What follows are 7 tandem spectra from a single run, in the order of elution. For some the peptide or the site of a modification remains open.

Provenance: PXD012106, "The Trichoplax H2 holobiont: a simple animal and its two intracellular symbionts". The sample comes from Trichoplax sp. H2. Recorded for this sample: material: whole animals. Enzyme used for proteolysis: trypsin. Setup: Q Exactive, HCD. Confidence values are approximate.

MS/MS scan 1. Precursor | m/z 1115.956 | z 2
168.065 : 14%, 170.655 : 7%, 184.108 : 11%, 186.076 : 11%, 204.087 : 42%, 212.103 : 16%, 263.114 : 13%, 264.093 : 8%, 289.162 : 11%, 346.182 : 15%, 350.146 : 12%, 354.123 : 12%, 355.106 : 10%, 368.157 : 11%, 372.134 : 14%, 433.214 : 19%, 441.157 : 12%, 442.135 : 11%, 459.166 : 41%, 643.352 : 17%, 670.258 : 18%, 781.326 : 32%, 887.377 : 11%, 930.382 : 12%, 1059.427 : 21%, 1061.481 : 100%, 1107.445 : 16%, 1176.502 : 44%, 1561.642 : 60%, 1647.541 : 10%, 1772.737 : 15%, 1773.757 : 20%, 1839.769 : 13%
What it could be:
#1 NPC(+57.02)SPNPC(+57.02)QN(+0.98)GGGC(+57.02)SPLSGNR (99%)
Peaks accounted for: 1061.481 (y11) | 1561.642 (y15) | 1176.502 (y12) | 459.166 (b4) | 781.326 (y15++) | 433.214 (y4) | 670.258 (b6) | 643.352 (y6) | 1107.445 (precursor-NH3++) | 212.103 (b2) | 1772.737 (y17) | 346.182 (y3) | 372.134 (b3) | 354.123 (b3-H2O) | 441.157 (b4-H2O) | 930.382 (y18++) | 442.135 (b4-NH3) | 184.108 (a2) | 289.162 (y2) | 355.106 (b3-NH3)

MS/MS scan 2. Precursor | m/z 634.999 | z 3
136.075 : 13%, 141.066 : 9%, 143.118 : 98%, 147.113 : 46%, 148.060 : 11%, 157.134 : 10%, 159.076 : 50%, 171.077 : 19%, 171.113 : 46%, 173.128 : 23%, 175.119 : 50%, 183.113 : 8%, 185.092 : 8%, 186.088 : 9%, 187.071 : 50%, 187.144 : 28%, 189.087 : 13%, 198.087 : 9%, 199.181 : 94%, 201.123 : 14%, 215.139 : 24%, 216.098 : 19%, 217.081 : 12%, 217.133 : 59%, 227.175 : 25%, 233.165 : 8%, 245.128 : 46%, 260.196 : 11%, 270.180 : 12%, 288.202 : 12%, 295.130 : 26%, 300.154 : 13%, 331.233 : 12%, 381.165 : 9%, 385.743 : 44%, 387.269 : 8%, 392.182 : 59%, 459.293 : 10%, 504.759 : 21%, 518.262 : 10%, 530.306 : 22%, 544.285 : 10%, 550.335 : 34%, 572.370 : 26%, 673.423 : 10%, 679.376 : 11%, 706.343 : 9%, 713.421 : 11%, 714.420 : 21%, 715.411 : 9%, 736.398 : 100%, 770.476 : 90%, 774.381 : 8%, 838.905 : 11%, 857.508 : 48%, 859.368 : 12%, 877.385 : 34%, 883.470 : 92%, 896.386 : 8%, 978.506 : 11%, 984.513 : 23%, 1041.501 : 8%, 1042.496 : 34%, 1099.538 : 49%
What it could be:
#1 DALGTNADSSLSPTIQAIK selected as M+1 (98%)
Peaks accounted for: 770.476 (y7) | 187.071 (b2) | 159.076 (a2) | 857.508 (y8) | 147.113 (y1) | 385.743 (y7++) | 572.370 (y5) | 300.154 (b3) | 331.233 (y3) | 260.196 (y2) | 673.423 (y6) | 459.293 (y4)

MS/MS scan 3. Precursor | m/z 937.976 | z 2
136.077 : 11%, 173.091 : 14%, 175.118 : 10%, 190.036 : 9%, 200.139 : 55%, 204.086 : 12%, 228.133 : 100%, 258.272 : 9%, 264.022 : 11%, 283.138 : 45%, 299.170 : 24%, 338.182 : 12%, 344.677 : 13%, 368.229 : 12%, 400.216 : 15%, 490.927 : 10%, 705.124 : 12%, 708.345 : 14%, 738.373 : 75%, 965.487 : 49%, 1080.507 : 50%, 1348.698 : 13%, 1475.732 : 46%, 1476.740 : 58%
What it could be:
#1 NLATPGQIN(+0.98)GLSPLC(+57.02)YR (80%)
Peaks accounted for: 228.133 (b2) | 738.373 (y13++) | 1476.740 (y13 isotope) | 200.139 (a2) | 1080.507 (y9) | 965.487 (y8) | 1475.732 (y13) | 283.138 (int(PGQ)) | 299.170 (b3) | 400.216 (b4) | 708.345 (y5) | 173.091 (int(AT)) | 338.182 (y2) | 136.077 (imm(Y)) | 175.118 (y1)

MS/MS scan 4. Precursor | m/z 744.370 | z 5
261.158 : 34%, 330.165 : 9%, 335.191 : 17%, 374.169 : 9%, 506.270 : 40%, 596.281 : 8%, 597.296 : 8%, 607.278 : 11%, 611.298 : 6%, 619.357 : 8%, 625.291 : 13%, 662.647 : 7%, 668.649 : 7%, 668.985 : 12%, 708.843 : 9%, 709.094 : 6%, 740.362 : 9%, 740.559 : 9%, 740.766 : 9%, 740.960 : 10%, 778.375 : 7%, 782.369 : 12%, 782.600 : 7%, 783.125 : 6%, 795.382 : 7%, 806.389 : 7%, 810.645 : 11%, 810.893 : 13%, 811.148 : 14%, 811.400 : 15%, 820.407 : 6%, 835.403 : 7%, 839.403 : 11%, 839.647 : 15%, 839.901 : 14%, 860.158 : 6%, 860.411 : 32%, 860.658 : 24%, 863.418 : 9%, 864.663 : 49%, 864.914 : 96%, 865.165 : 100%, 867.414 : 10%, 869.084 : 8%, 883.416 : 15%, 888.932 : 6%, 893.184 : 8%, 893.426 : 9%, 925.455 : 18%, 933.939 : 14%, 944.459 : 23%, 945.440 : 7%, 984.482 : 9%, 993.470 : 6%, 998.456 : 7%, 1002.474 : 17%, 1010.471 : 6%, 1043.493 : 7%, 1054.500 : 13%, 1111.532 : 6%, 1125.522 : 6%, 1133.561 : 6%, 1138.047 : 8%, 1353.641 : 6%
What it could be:
#1 FLTDLASHPEFIAGNVHTGFIQEHENSLFESTK selected as M+2 (85%)
Peaks accounted for: 261.158 (b2) | 944.459 (y25+++) | 925.455 (y8) | 1002.474 (y17++) | 335.191 (y3) | 883.416 (y15++) | 933.939 (y16++) | 1054.500 (y9) | 782.369 (y21+++) | 668.985 (y17+++ isotope) | 374.169 (int(PEF)) | 740.559 (precursor-NH3^5) | 330.165 (int(LTD)) | 740.362 (precursor-H2O^5) | 596.281 (y10++) | 869.084 (y23+++) | 1043.493 (y18-NH3++) | 668.649 (y17+++) | 1111.532 (b10) | 993.470 (y17-H2O++) | 611.298 (y5)

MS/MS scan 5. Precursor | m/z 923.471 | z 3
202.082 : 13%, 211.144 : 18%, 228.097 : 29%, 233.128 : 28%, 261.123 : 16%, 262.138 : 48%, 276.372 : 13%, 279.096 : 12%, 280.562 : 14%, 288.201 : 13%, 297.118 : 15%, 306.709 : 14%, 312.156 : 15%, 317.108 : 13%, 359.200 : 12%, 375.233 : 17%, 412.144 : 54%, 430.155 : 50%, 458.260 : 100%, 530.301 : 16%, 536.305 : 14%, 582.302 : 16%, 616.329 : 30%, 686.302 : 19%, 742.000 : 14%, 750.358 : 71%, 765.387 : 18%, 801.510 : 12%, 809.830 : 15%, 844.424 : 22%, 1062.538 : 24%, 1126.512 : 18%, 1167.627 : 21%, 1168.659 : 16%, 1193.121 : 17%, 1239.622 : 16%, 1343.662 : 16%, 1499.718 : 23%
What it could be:
#1 GTNPTIELLSELPYLDM(+15.99)VFNESLR selected as M+1 (90%)
Peaks accounted for: 750.358 (y12++) | 1499.718 (y12) | 765.387 (y6) | 1126.512 (y9) | 375.233 (y3) | 1239.622 (y21-NH3++) | 288.201 (y2)

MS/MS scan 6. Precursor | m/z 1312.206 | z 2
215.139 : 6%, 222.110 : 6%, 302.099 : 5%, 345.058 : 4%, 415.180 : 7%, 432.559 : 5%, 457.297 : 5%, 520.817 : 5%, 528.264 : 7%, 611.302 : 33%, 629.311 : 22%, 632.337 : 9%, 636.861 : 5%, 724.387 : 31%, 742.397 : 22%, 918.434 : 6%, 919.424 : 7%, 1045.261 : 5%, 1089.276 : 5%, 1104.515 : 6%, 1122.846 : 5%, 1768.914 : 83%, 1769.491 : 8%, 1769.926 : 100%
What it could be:
#1 TLLDADLIPVIELLWGNN(+0.98)SEQLR (60%)
#2 TLLDADLIPVIELLWGN(+0.98)NSEQLR (25%)
Peaks accounted for (best match): 1769.926 (y15 isotope) | 1768.914 (y15) | 611.302 (b6-H2O) | 724.387 (b7-H2O) | 742.397 (b7) | 629.311 (b6) | 632.337 (y5) | 415.180 (int(LDAD)) | 918.434 (y8) | 215.139 (b2) | 1104.515 (y9) | 302.099 (int(DAD))

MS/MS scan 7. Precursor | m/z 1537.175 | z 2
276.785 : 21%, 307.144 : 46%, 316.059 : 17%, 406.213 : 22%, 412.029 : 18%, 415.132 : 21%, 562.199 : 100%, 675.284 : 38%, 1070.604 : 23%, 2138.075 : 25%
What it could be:
#1 C(+39.99)GVDFLIC(+57.02)EYFEHVEEATWAVEVC(+57.02)K (35%)
Peaks accounted for: 562.199 (b5) | 307.144 (y2) | 675.284 (b6) | 406.213 (y3) | 415.132 (b4)